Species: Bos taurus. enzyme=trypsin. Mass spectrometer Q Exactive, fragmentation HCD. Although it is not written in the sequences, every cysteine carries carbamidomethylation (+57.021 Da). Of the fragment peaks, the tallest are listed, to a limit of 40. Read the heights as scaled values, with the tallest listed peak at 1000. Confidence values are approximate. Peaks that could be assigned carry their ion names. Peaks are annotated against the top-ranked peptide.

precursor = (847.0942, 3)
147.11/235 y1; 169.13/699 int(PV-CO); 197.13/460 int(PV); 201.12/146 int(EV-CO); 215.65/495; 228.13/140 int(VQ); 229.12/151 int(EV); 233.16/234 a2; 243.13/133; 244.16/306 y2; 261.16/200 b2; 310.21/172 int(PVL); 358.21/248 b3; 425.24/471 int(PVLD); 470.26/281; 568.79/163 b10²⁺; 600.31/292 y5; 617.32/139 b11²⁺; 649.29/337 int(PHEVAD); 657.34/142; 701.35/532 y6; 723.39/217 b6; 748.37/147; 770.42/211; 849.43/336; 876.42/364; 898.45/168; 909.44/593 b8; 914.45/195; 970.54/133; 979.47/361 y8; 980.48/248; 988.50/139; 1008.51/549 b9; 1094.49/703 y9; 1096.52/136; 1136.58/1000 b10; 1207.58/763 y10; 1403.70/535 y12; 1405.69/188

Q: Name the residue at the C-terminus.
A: Lysine, K.

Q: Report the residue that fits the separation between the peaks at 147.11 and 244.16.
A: For a gap of 97.05, the match is proline (P), with residue mass 97.05.

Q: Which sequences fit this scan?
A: LFPHEVADVQPVLDMFTNQNPK, 0.99

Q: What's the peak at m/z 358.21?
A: m/z 358.21, ion b3, the first 3 residues (LFP), charge 1+.

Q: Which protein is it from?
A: Tubulin-specific chaperone D (TBCD, Q28205), residues 129 to 150.

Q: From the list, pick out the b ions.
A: b2, b3, b6, b8, b9, b10 and b11.